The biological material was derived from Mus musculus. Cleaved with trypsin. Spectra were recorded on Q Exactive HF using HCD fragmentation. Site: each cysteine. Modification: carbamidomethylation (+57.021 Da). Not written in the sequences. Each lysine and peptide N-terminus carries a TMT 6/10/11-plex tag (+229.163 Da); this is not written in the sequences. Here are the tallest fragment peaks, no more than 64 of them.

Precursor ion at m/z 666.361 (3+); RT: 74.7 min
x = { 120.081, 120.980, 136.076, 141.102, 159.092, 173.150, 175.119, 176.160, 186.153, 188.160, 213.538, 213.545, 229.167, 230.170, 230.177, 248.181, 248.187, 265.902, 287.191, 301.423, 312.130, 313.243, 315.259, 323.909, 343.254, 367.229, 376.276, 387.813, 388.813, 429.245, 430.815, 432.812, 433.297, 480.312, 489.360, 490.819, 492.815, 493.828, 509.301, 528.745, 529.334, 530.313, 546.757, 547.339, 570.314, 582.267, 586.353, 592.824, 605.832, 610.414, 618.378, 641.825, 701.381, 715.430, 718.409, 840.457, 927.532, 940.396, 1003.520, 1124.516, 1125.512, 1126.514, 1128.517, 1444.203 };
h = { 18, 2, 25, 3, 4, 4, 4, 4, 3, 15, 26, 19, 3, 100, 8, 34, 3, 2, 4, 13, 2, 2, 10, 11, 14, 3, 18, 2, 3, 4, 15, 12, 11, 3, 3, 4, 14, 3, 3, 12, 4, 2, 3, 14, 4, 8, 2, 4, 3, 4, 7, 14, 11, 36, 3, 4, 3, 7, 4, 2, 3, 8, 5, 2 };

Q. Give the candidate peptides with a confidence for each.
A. LWGDRYFDPANGK [very strong]

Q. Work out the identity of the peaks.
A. 120.081 -> immonium F; 136.076 -> immonium Y; 159.092 -> immonium W; 230.170 -> tag ion; 315.259 -> a1; 343.254 -> b1; 376.276 -> y1; 429.245 -> b5++; 433.297 -> y2; 529.334 -> b2; 530.313 -> y3-NH3; 547.339 -> y3; 582.267 -> DRYF internal; 586.353 -> b3; 618.378 -> y4; 641.825 -> b8++; 701.381 -> b4; 715.430 -> y5; 840.457 -> b5-NH3; 1003.520 -> b6-NH3